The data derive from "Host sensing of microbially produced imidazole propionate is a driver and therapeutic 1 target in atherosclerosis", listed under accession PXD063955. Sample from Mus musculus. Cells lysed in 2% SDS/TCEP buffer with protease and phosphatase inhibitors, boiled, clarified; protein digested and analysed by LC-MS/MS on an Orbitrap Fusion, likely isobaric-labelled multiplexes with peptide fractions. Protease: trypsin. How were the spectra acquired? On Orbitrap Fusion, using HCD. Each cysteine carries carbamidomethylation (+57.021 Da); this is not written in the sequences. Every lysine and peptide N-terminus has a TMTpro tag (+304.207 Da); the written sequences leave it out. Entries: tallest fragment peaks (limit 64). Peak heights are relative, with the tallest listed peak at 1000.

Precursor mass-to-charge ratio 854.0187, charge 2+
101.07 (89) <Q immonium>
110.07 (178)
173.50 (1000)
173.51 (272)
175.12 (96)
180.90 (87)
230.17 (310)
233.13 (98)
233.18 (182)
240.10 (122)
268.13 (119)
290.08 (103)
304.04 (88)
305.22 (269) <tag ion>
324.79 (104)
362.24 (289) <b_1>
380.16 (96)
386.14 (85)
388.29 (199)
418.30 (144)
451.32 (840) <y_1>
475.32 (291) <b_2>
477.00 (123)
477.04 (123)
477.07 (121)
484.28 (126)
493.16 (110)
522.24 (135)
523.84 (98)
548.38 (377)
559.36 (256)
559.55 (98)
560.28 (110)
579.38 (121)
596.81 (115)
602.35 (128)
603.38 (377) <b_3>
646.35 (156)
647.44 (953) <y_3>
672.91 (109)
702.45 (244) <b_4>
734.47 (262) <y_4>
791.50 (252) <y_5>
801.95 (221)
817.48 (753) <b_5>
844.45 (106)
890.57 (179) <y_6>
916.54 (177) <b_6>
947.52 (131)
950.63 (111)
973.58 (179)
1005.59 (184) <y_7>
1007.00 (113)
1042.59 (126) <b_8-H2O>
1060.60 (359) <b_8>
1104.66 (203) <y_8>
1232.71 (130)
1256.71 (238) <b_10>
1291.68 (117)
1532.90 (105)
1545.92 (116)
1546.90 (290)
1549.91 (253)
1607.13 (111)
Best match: GLQVDVGSPVK 99%
Modifications: only the fixed ones
Formula: C64[13C]14H133N15[15N]4O22
Share of listed intensity explained: 45%
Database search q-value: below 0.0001
Source protein: Ubiquitin carboxyl-terminal hydrolase CYLD (Cyld, Q80TQ2)
Protein positions: 122-132
Order not shown by the fragments: P9-V10